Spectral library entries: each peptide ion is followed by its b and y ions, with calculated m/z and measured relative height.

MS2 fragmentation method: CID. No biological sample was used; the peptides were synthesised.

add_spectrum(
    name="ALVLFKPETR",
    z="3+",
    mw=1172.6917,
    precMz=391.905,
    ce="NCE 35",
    msms=[
    (138.587,1,"y2(2+)"),
    (175.119,26,"y1"),
    (185.128,999,"b2"),
    (203.108,1,"y3(2+)"),
    (251.635,89,"y4(2+)"),
    (276.167,333,"y2"),
    (284.197,601,"b3"),
    (315.682,66,"y5(2+)"),
    (385.252,1,"b7(2+)"),
    (397.281,88,"b4"),
    (405.209,5,"y3"),
    (449.773,4,"b8(2+)"),
    (500.297,4,"b9(2+)"),
    (502.262,639,"y4"),
    (544.349,42,"b5"),
    (551.835,105,"y9(2+)"),
    (630.357,6,"y5"),
    (672.444,15,"b6"),
    (777.425,3,"y6")
]
)

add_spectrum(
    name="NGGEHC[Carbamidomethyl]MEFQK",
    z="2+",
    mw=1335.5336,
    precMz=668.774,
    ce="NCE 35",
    msms=[
    (229.093,63,"b3"),
    (248.101,9,"b5(2+)"),
    (275.171,93,"y2"),
    (328.116,26,"b6(2+)"),
    (358.136,120,"b4"),
    (422.240,636,"y3"),
    (458.158,87,"b8(2+)"),
    (490.210,458,"y7(2+)"),
    (495.195,357,"b5"),
    (531.692,78,"b9(2+)"),
    (551.282,352,"y4"),
    (554.731,150,"y8(2+)"),
    (583.242,860,"y9(2+)"),
    (595.721,136,"b10(2+)"),
    (611.753,999,"y10(2+)"),
    (655.225,276,"b6"),
    (682.323,305,"y5"),
    (786.266,220,"b7"),
    (842.354,871,"y6"),
    (915.308,934,"b8"),
    (979.412,815,"y7"),
    (1062.377,457,"b9"),
    (1108.455,75,"y8"),
    (1165.476,44,"y9"),
    (1190.435,597,"b10"),
    (1222.498,8,"y10")
]
)

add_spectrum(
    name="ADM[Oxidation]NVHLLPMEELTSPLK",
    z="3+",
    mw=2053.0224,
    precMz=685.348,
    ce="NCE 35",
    msms=[
    (222.644,5,"y4(2+)"),
    (260.197,16,"y2"),
    (273.168,12,"y5(2+)"),
    (334.107,10,"b3"),
    (342.642,41,"b6(2+)"),
    (357.250,91,"y3"),
    (394.232,98,"y7(2+)"),
    (399.184,71,"b7(2+)"),
    (444.282,461,"y4"),
    (448.150,95,"b4"),
    (455.726,223,"b8(2+)"),
    (504.253,76,"b9(2+)"),
    (524.273,27,"y9(2+)"),
    (545.329,379,"y5"),
    (547.218,37,"b5"),
    (569.773,247,"b10(2+)"),
    (572.800,999,"y10(2+)"),
    (629.342,127,"y11(2+)"),
    (634.294,191,"b11(2+)"),
    (658.413,471,"y6"),
    (698.815,311,"b12(2+)"),
    (754.413,72,"y13(2+)"),
    (755.357,343,"b13(2+)"),
    (787.456,207,"y7"),
    (797.361,266,"b7"),
    (803.947,42,"y14(2+)"),
    (805.881,584,"b14(2+)"),
    (849.397,154,"b15(2+)"),
    (897.924,84,"b16(2+)"),
    (910.445,603,"b8"),
    (916.499,243,"y8"),
    (934.486,217,"y16(2+)"),
    (992.000,54,"y17(2+)"),
    (1007.498,8,"b9"),
    (1047.539,33,"y9"),
    (1138.538,43,"b10"),
    (1144.592,223,"y10"),
    (1257.676,4,"y11"),
    (1267.581,32,"b11"),
    (1370.760,4,"y12"),
    (1396.624,3,"b12")
]
)

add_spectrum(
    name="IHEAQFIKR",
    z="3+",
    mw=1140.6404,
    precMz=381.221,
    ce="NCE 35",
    msms=[
    (126.079,1,"b2(2+)"),
    (152.111,1,"y2(2+)"),
    (175.119,57,"y1"),
    (208.653,20,"y3(2+)"),
    (226.119,1,"b4(2+)"),
    (251.150,539,"b2"),
    (282.187,39,"y4(2+)"),
    (290.148,12,"b5(2+)"),
    (303.214,116,"y2"),
    (346.216,45,"y5(2+)"),
    (363.682,17,"b6(2+)"),
    (381.735,2,"y6(2+)"),
    (416.298,109,"y3"),
    (420.224,1,"b7(2+)"),
    (446.256,999,"y7(2+)"),
    (451.230,18,"b4"),
    (484.272,2,"b8(2+)"),
    (514.785,457,"y8(2+)"),
    (563.366,143,"y4"),
    (579.289,44,"b5"),
    (691.425,16,"y5"),
    (726.357,33,"b6"),
    (762.462,16,"y6"),
    (839.441,4,"b7"),
    (891.505,5,"y7")
]
)

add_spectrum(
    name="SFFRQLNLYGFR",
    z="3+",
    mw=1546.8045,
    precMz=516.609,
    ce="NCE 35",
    msms=[
    (175.119,5,"y1"),
    (190.108,2,"y3(2+)"),
    (235.108,115,"b2"),
    (269.642,2,"b4(2+)"),
    (271.640,52,"y4(2+)"),
    (322.187,24,"y2"),
    (328.182,37,"y5(2+)"),
    (333.672,8,"b5(2+)"),
    (379.209,418,"y3"),
    (382.176,10,"b3"),
    (385.203,55,"y6(2+)"),
    (390.214,118,"b6(2+)"),
    (447.235,209,"b7(2+)"),
    (503.777,456,"b8(2+)"),
    (538.277,10,"b4"),
    (542.272,547,"y4"),
    (583.825,62,"y9(2+)"),
    (585.309,158,"b9(2+)"),
    (613.819,8,"b10(2+)"),
    (655.356,177,"y5"),
    (657.359,999,"y10(2+)"),
    (666.336,27,"b5"),
    (687.354,3,"b11(2+)"),
    (769.399,125,"y6"),
    (779.420,54,"b6"),
    (882.483,3,"y7"),
    (893.463,54,"b7"),
    (1006.547,44,"b8")
]
)

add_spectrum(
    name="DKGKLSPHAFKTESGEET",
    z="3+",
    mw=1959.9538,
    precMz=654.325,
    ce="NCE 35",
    msms=[
    (215.126,1,"b4(2+)"),
    (244.129,44,"b2"),
    (249.108,27,"y2"),
    (301.151,17,"b3"),
    (315.184,9,"b6(2+)"),
    (363.711,7,"b7(2+)"),
    (378.151,6,"y3"),
    (429.246,39,"b4"),
    (432.240,240,"b8(2+)"),
    (435.172,9,"y4"),
    (467.759,221,"b9(2+)"),
    (514.233,17,"y9(2+)"),
    (522.204,30,"y5"),
    (541.293,114,"b10(2+)"),
    (542.330,54,"b5"),
    (549.751,15,"y10(2+)"),
    (605.341,325,"b11(2+)"),
    (618.281,72,"y11(2+)"),
    (629.362,63,"b6"),
    (666.807,41,"y12(2+)"),
    (710.323,38,"y13(2+)"),
    (720.386,224,"b13(2+)"),
    (726.414,41,"b7"),
    (752.294,35,"y7"),
    (763.902,90,"b14(2+)"),
    (766.865,76,"y14(2+)"),
    (792.412,116,"b15(2+)"),
    (830.912,78,"y15(2+)"),
    (856.934,999,"b16(2+)"),
    (859.423,873,"y16(2+)"),
    (863.473,93,"b8"),
    (880.389,57,"y8"),
    (921.455,979,"b17(2+)"),
    (923.471,33,"y17(2+)"),
    (934.510,24,"b9"),
    (1027.458,141,"y9"),
    (1081.579,35,"b10"),
    (1098.495,168,"y10"),
    (1209.674,5,"b11"),
    (1235.554,8,"y11"),
    (1310.722,1,"b12"),
    (1332.607,8,"y12"),
    (1419.639,2,"y13"),
    (1439.764,1,"b13"),
    (1526.796,1,"b14"),
    (1532.723,1,"y14")
]
)

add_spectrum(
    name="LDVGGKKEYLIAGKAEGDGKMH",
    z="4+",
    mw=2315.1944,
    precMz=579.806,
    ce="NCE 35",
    msms=[
    (208.110,2,"y3(2+)"),
    (229.118,123,"b2"),
    (233.478,3,"b7(3+)"),
    (236.620,49,"y4(2+)"),
    (258.446,6,"y7(3+)"),
    (276.492,12,"b8(3+)"),
    (282.125,8,"y8(3+)"),
    (287.117,68,"y2"),
    (294.134,16,"y5(2+)"),
    (322.645,29,"y6(2+)"),
    (328.187,32,"b3"),
    (367.510,25,"y11(3+)"),
    (385.208,21,"b4"),
    (387.166,22,"y7(2+)"),
    (405.205,61,"y12(3+)"),
    (406.236,19,"b11(3+)"),
    (414.235,39,"b8(2+)"),
    (415.212,33,"y3"),
    (422.685,74,"y8(2+)"),
    (429.915,13,"b12(3+)"),
    (442.230,39,"b5"),
    (448.922,11,"b13(3+)"),
    (472.234,129,"y4"),
    (486.732,50,"y9(2+)"),
    (495.766,91,"b9(2+)"),
    (497.254,69,"y14(3+)"),
    (515.243,327,"y10(2+)"),
    (515.300,327,"b15(3+)"),
    (540.268,50,"y15(3+)"),
    (550.761,999,"y11(2+)"),
    (552.308,546,"b10(2+)"),
    (558.314,703,"b16(3+)"),
    (570.325,70,"b6"),
    (607.303,838,"y12(2+)"),
    (608.850,334,"b11(2+)"),
    (615.663,50,"b18(3+)"),
    (625.665,65,"y17(3+)"),
    (644.282,247,"y6"),
    (644.369,247,"b12(2+)"),
    (663.679,883,"y19(3+)"),
    (663.845,883,"y13(2+)"),
    (672.880,33,"b13(2+)"),
    (677.369,139,"b20(3+)"),
    (696.702,696,"y20(3+)"),
    (698.420,69,"b7"),
    (721.049,231,"b21(3+)"),
    (735.044,368,"y21(3+)"),
    (736.927,139,"b14(2+)"),
    (745.377,216,"y14(2+)"),
    (772.446,46,"b15(2+)"),
    (773.325,67,"y7"),
    (809.898,67,"y15(2+)"),
    (827.462,53,"b8"),
    (836.967,39,"b16(2+)"),
    (844.362,113,"y8"),
    (865.478,12,"b17(2+)"),
    (922.991,103,"b18(2+)"),
    (951.502,23,"b19(2+)"),
    (972.457,8,"y9"),
    (990.525,60,"b9"),
    (995.015,8,"y19(2+)"),
    (1015.549,39,"b20(2+)"),
    (1029.478,14,"y10"),
    (1044.549,2,"y20(2+)"),
    (1100.515,8,"y11"),
    (1103.609,49,"b10"),
    (1213.599,1,"y12"),
    (1216.694,2,"b11"),
    (1287.731,1,"b12"),
    (1326.683,2,"y13"),
    (1344.752,3,"b13")
]
)

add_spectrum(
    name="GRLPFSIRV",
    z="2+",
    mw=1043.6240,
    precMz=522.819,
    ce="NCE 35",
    msms=[
    (214.130,218,"b2"),
    (274.187,28,"y2"),
    (286.171,34,"b5(2+)"),
    (311.190,17,"y5(2+)"),
    (327.214,130,"b3"),
    (329.687,28,"b6(2+)"),
    (359.716,191,"y6(2+)"),
    (386.229,33,"b7(2+)"),
    (387.271,54,"y3"),
    (416.258,78,"y7(2+)"),
    (424.267,89,"b4"),
    (464.280,999,"b8(2+)"),
    (494.309,937,"y8(2+)"),
    (571.335,113,"b5"),
    (621.372,90,"y5"),
    (658.367,172,"b6"),
    (718.425,698,"y6"),
    (771.451,253,"b7"),
    (831.509,409,"y7"),
    (927.552,57,"b8"),
    (987.610,5,"y8")
]
)

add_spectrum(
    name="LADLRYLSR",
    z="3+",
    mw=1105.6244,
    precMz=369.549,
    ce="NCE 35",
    msms=[
    (175.119,8,"y1"),
    (185.128,133,"b2"),
    (188.121,1,"y3(2+)"),
    (262.151,10,"y2"),
    (269.653,4,"y4(2+)"),
    (285.174,16,"b5(2+)"),
    (300.155,63,"b3"),
    (347.703,15,"y5(2+)"),
    (375.235,5,"y3"),
    (404.245,264,"y6(2+)"),
    (413.239,2,"b4"),
    (423.248,5,"b7(2+)"),
    (461.759,999,"y7(2+)"),
    (466.764,3,"b8(2+)"),
    (497.277,540,"y8(2+)"),
    (538.298,10,"y4"),
    (569.341,2,"b5"),
    (732.404,1,"b6")
]
)

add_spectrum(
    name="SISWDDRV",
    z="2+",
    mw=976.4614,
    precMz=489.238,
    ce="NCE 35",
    msms=[
    (201.123,269,"b2"),
    (274.187,116,"y2"),
    (288.155,83,"b3"),
    (345.664,21,"y5(2+)"),
    (389.180,297,"y6(2+)"),
    (389.214,297,"y3"),
    (430.698,999,"b7(2+)"),
    (474.235,136,"b4"),
    (504.241,220,"y4"),
    (589.262,56,"b5"),
    (690.321,111,"y5"),
    (704.289,18,"b6"),
    (777.353,881,"y6"),
    (860.390,117,"b7")
]
)